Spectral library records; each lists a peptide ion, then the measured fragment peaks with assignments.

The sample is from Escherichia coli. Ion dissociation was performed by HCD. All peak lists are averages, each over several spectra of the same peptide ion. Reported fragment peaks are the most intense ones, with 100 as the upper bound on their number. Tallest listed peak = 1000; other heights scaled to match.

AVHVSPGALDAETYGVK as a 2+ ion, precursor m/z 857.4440
129.1032:83 (y_1-H2O)
136.0766:59 (Imm-Y)
147.1139:73 (y_1)
175.1206:61
209.1410:133
266.1264:45
290.1633:146 (b_3-H2O)
303.2042:64 (y_3)
306.1577:43 (internal-HVS-H2O)
308.1738:1000 (b_3)
314.1735:64
324.1687:104 (internal-HVS)
379.2477:106 (a_4)
407.2434:343 (b_4)
466.2743:80 (y_4)
476.2662:67 (b_5-H2O)
494.2759:283 (b_5)
567.3168:96 (y_5)
767.3975:105 (y_7)
772.3951:179 (y_15++)
835.4157:104
848.4230:49
882.4233:51 (y_8)
995.5053:49 (y_9)
1123.5720:106 (y_11)
1220.6246:529 (y_12)
1307.6573:556 (y_13)
1406.7188:198 (y_14)
Est. probability: 99%

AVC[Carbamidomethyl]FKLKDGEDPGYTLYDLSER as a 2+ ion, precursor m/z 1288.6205
129.1023:87
143.1791:20
145.9538:14
166.0860:11
171.1126:13 (b_2)
175.1180:27 (y_1)
197.1287:14
199.1079:28
208.9829:21
215.1386:34
225.1234:15
243.1342:25
247.1105:22
262.9133:20
263.1388:1000
263.3497:12
288.2029:14
302.5038:16
325.1866:15
326.1719:66
344.1816:40
357.2137:21 (internal-LKD)
364.1862:193
417.1324:11
504.2769:84 (y_4)
545.2202:20
570.2897:20
588.3026:29 (b_5-H2O)
606.3087:66 (b_5)
619.3061:13 (y_5)
640.2956:14
658.3046:165
782.3694:16 (y_6)
856.8964:13
895.4573:19 (y_7)
929.4274:12 (y_16++)
975.4291:14
976.9738:21 (y_17-H2O++)
985.9713:295 (y_17++)
987.4865:14
996.4936:22 (y_8)
997.4866:31
1084.6453:12
1124.4080:18
1142.4193:15
1149.4390:36
1167.4545:85
1185.4524:48
1186.6307:35
1196.5928:26
1270.6156:18
1271.6520:24
1313.6379:408 (y_11)
1315.6549:37
1428.6611:32 (y_12)
1429.6843:12 (y_12 isotope)
1614.7268:33 (y_14)
1729.7445:21 (y_15)
1970.9380:219 (y_17)
Est. probability: 99%

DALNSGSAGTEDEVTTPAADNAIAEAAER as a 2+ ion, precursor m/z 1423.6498
202.0821:16 (internal-NS)
228.1341:15 (internal-LN)
300.1552:24 (b_3)
304.1614:53 (y_2)
375.1985:78 (y_3)
414.1986:22 (b_4)
440.2143:10
446.2357:135 (y_4)
501.2304:25 (b_5)
540.2419:18 (b_6-H2O)
541.2274:11 (b_6-NH3)
558.2525:14 (b_6)
575.2796:86 (y_5)
610.2474:16
627.2732:22 (b_7-H2O)
628.2564:29 (b_7-NH3)
631.2572:10
645.2835:20 (b_7)
646.3153:234 (y_6)
680.2999:19
681.2849:36
687.2604:11
698.3102:37 (b_8-H2O)
699.2970:39 (b_8-NH3)
702.2940:14
716.3217:29 (b_8)
755.3319:11 (b_9-H2O)
759.4002:74 (y_7)
773.3419:17 (b_9)
816.3029:13
828.3399:13
830.4390:43 (y_8)
834.3129:13
839.3569:14
846.3507:13
856.3789:23 (b_10-H2O)
857.3694:19 (b_10-NH3)
874.3897:20 (b_10)
915.3693:18
933.3794:19
944.4795:136 (y_9)
948.3587:12
968.3991:15
985.4203:24 (b_11-H2O)
1003.4320:16 (b_11)
1012.4040:10
1029.4137:11
1030.4152:17
1047.4219:14
1059.5059:97 (y_10)
1100.4514:14 (b_12-H2O)
1118.4602:18 (b_12)
1130.5449:99 (y_11)
1201.5833:32 (y_12)
1211.4836:12
1212.4720:19
1229.4918:27 (b_13-H2O)
1247.5017:32 (b_13)
1280.6249:23 (y_13-H2O)
1281.6156:32 (y_13-NH3)
1298.6335:1000 (y_13)
1310.5518:17
1311.5385:25
1328.5593:38 (b_14-H2O)
1346.5679:40 (b_14)
1355.6543:18
1381.6688:13 (y_14-H2O)
1399.6823:248 (y_14)
1411.5970:11
1412.5894:12
1429.6089:20 (b_15-H2O)
1447.6207:12 (b_15)
1464.7072:17
1482.7188:15 (y_15-H2O)
1483.7133:16 (y_15-NH3)
1495.6279:15
1500.7290:396 (y_15)
1512.6455:22
1513.6381:25
1531.6523:26 (b_16-NH3)
1548.6666:16 (b_16)
1599.7980:117 (y_16)
1710.8264:13 (y_17-H2O)
1728.8405:59 (y_17)
1843.8678:84 (y_18)
1954.8970:13 (y_19-H2O)
1973.9069:54
2073.9634:36 (y_20)
2112.9697:16 (y_21-H2O)
2130.9861:117 (y_21)
2202.0188:46 (y_22)
2289.0471:18 (y_23)
2346.0723:21 (y_24)
2433.0979:12 (y_25)
Est. probability: 99%